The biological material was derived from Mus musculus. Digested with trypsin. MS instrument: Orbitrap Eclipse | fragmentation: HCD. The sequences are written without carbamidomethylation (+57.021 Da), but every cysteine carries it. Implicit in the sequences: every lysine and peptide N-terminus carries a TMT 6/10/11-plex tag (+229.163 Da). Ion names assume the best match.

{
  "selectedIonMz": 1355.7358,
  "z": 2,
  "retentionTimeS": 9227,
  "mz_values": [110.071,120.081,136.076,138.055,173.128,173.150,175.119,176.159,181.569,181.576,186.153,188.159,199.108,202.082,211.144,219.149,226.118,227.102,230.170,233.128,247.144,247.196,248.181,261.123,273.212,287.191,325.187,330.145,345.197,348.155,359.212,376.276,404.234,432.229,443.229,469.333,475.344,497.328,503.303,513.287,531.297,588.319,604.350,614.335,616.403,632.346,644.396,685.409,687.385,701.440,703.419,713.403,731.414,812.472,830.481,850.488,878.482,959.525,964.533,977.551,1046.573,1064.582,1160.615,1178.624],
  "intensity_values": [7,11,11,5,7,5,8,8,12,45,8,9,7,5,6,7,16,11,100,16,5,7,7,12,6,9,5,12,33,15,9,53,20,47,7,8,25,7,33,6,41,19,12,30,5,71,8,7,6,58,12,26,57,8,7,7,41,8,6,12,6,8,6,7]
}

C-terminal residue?
K, that is, lysine.

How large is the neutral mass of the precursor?
2709.457 Da, i.e. (m/z − 1.00728) × 2.

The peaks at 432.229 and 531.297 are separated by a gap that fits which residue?
The step is 99.068; valine (V) has residue mass 99.068 and matches it.

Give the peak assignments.
376.276 y1 +K; 475.344 y2 +V; 701.440 y4 +PE; 830.481 y5 +E; 959.525 y6 +E; 345.197 b1 +D; 432.229 b2 +S; 531.297 b3 +V; 632.346 b4 +T; 731.414 b5 +V; 878.482 b6 +F; 977.551 b7 +V; 1064.582 b8 +S; 1178.624 b9 +N; 812.472 y5-H2O; 513.287 b3-H2O; 614.335 b4-H2O; 713.403 b5-H2O; 1046.573 b8-H2O; 1160.615 b9-H2O; 404.234 a2; 503.303 a3; 604.350 a4; 703.419 a5; 850.488 a6; 199.108 int EP-CO; 202.082 int SN; 211.144 int LP; 219.149 int VF-CO; 227.102 int EP; 233.128 int PY-CO; 247.144 int VF; 261.123 int PY; 325.187 int NLP; 330.145 int PYS-H2O; 348.155 int PYS; 120.081 F immonium; 136.076 Y immonium; 230.170 intact tag

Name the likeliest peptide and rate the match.
DSVTVFVSNLPYSIEEPEVK
Estimated probability: 0.99

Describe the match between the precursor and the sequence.
theoretical_mz=1355.7332; error=+1.9 ppm.

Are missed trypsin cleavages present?
The peptide contains none.